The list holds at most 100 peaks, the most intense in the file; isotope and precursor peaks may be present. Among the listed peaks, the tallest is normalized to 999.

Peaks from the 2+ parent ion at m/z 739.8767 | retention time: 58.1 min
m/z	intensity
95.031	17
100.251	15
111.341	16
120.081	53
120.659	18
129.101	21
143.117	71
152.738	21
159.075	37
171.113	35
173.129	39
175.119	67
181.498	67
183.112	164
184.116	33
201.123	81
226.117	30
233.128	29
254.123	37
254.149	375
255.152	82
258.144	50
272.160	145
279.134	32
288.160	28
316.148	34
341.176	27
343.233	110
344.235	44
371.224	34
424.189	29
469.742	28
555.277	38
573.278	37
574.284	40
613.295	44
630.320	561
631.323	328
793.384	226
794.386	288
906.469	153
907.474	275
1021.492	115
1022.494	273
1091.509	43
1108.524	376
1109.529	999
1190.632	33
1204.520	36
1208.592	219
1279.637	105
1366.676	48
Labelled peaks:
| m/z | ion |
|---|---|
| 175.119 | y1 |
| 630.320 | y5 |
| 793.384 | y6 |
| 906.469 | y7 |
| 1021.492 | y8 |
| 1108.524 | y9 |
| 201.123 | b2 |
| 272.160 | b3 |
| 371.224 | b4 |
| 613.295 | y5-NH3 |
| 183.112 | b2-H2O |
| 254.149 | b3-H2O |
| 555.277 | b6-H2O |
| 173.129 | a2 |
| 343.233 | a4 |
| 143.117 | internal AV-CO |
| 159.075 | internal SA |
| 171.113 | internal AV |
| 226.117 | internal PQ |
| 258.144 | internal SAV |
| 316.148 | internal SDL |
| 184.116 | b2-H2O M+1 |
| 255.152 | b3-H2O M+1 |
| 344.235 | a4 M+1 |
| 631.323 | y5 M+1 |
What it could be:
1. LSAVSDLYPQTER: almost certain
Mods: none
Molecular formula: C64H103N17O23
Theoretical neutral mass: 1477.7413 Da
Share of listed intensity explained: 54%
Bond coverage: 8 of 12
Organism: Toxoplasma gondii

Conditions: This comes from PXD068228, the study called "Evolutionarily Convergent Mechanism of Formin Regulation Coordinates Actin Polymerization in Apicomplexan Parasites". The sample was prepared from Toxoplasma gondii ME49. The study asks how formin 1 (FRM1) in Toxoplasma gondii is positioned at the parasite apex and regulated during the switch from intracellular replication to motility. Proteins bound to beads, likely co-purifying with FRM1, were identified by mass spectrometry; this revealed a complex with a protein methyltransferase. Conditions of this sample: strain: ME49; extract: in-gel tryptic digest. The digest was prepared with trypsin. These spectra were measured on Orbitrap Eclipse.